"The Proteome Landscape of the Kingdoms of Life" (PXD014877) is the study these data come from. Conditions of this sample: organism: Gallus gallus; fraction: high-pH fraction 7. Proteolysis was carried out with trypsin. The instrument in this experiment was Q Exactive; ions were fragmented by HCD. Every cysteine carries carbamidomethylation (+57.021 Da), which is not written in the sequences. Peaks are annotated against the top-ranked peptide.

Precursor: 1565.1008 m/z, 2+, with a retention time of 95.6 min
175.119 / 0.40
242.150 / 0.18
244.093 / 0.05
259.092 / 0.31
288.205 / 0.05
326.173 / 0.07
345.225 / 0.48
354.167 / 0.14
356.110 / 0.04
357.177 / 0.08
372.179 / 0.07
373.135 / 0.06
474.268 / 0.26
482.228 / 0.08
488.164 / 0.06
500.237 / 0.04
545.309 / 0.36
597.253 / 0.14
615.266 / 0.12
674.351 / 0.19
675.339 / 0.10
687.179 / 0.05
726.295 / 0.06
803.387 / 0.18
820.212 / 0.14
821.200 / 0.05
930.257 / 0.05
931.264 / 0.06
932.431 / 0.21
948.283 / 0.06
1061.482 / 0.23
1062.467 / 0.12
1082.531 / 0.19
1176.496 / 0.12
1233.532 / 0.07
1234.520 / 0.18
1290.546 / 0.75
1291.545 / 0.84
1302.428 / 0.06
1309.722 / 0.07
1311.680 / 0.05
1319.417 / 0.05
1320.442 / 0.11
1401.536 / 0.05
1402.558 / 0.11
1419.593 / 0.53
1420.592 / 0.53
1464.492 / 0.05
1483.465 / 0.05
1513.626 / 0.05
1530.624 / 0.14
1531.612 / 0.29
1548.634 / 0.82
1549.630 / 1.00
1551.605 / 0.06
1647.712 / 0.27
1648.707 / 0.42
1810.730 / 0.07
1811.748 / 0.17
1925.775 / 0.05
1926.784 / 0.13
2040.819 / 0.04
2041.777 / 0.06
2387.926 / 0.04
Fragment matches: 1549.630: y14+i, 1291.545: y12+i, 1548.634: y14, 1290.546: y12, 1420.592: y13+i, 1419.593: y13, 345.225: y3, 1648.707: y15+i, 175.119: y1, 545.309: y5, 259.092: b2, 1531.612: y14-17, 1647.712: y15, 474.268: y4, 1061.482: y9, 932.431: y8, 674.351: y6, 803.387: y7, 242.150: int. IQ, 1530.624: y14-18, 597.253: b5-18, 354.167: b3-18, 1176.496: y10, 615.266: b5, 1402.558: y13-17, 482.228: b4-18, 357.177: int. IQD, 372.179: b3, 1233.532: y11, 1810.730: y16, 1302.428: b11-17, 373.135: int. QDE, 726.295: b6-18, 488.164: int. QDED, 288.205: y2, 1925.775: y17, 1319.417: b11, 244.093: int. QD, 1464.492: b12-18, 2040.819: y18, 500.237: b4
Candidates:
#1 EEIQDEDDDDDYVEEGGDEEEEAEGIR | high, 99%
Modified residues: none; Formula: C124H181N31O64; Precursor error: +0.3 ppm; Backbone bonds with an ion: 22 of 26; Measured neutral mass: 3128.187 Da; Order not fixed by the main ion series: E6-D9